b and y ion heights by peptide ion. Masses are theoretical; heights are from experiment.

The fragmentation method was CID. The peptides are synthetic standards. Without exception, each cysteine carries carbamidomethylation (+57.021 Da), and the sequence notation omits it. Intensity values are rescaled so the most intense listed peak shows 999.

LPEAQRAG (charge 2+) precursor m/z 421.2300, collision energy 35
211.144[60] = b2
303.178[30] = y3
340.187[40] = b3
348.195[20] = b6 2+
364.688[999] = y7 2+
383.714[40] = b7 2+
411.224[40] = b4
431.236[40] = y4
502.273[100] = y5
631.316[180] = y6
728.369[60] = y7

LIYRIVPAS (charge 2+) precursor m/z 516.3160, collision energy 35
227.175[30] = b2
274.140[579] = y3
373.208[30] = y4
379.750[10] = b6 2+
428.276[80] = b7 2+
463.795[220] = b8 2+
659.424[40] = b5
758.492[999] = b6
805.457[90] = y7
926.582[30] = b8

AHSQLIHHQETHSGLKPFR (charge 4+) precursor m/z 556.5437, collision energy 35
209.103[80] = b2
402.740[60] = y7 2+
419.240[50] = y3
462.744[20] = b8 2+
471.269[10] = y8 2+
473.901[30] = b12 3+
479.585[190] = y12 3+
502.911[20] = b13 3+
521.793[50] = y9 2+
521.919[20] = b14 3+
525.271[60] = y13 3+
537.278[20] = b5
586.315[20] = y10 2+
591.294[20] = b10 2+
600.660[30] = y15 3+
602.312[20] = b16 3+
641.818[40] = b11 2+
643.346[190] = y16 3+
650.362[80] = b6
660.419[20] = y5
672.357[999] = y17 3+
710.347[10] = b12 2+
717.441[30] = y6
718.873[60] = y12 2+
787.421[70] = b7
804.473[20] = y7
843.945[20] = y14 2+
900.487[10] = y15 2+